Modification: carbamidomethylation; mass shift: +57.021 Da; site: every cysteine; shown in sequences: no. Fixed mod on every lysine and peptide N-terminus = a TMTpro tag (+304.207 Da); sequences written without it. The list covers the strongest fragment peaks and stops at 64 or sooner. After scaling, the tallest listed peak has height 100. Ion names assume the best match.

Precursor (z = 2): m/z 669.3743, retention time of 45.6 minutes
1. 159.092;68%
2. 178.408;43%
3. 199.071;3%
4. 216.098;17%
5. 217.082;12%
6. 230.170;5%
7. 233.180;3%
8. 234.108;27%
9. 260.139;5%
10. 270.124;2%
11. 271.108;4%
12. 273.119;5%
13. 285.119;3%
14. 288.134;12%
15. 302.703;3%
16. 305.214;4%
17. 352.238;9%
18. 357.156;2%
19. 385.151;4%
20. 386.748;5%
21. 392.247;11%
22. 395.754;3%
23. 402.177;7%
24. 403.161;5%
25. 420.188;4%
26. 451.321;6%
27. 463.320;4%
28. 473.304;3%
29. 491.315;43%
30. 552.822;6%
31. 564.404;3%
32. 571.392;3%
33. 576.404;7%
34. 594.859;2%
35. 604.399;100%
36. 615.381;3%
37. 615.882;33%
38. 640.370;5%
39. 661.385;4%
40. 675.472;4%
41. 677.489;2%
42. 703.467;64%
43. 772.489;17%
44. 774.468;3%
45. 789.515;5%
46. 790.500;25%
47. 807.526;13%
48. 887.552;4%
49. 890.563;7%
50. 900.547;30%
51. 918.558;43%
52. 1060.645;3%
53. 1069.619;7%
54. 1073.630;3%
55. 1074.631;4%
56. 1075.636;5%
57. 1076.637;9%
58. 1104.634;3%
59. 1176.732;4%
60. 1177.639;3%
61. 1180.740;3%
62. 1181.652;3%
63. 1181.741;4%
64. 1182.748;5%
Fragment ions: 604.399: b3; 159.092: immonium W; 703.467: b4; 491.315: b2; 918.558: b6; 900.547: b6-H2O; 234.108: y2; 790.500: b5; 772.489: b5-H2O; 216.098: y2-H2O; 288.134: int. WT; 217.082: y2-NH3; 392.247: b1; 1076.637: a7; 402.177: y3-H2O; 890.563: a6; 576.404: a3; 403.161: y3-NH3; 260.139: int. WT-CO; 675.472: a4; 463.320: a2; 420.188: y3; 305.214: tag ion; 473.304: b2-H2O; 1104.634: b7; 270.124: int. WT-H2O
Peptide matches:
#1 SVIVSQWTN 99%
Modified residues: only the fixed ones; Intensity explained: 70%; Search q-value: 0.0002; Source protein: Transcription termination factor 2 (TTF2, Q9UNY4); Location: 1012-1020; Measured neutral mass: 1336.734 Da; Cleavage: one end was not made by the enzyme; Residues the ladder does not order: T8-N9

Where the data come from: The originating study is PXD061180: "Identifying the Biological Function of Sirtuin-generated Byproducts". Organism(s): Homo sapiens. The sample: strain: HCT116; material: cell lysate; extract: soluble fraction after 48-58 °C heat gradient; multiplexed treatments: water control, O-acetyl-ADP-ribose, ADP-ribose, nicotinamide, NAD, AMP (1 mM each). The protease used was trypsin. These are HCD spectra acquired on Orbitrap Fusion Lumos.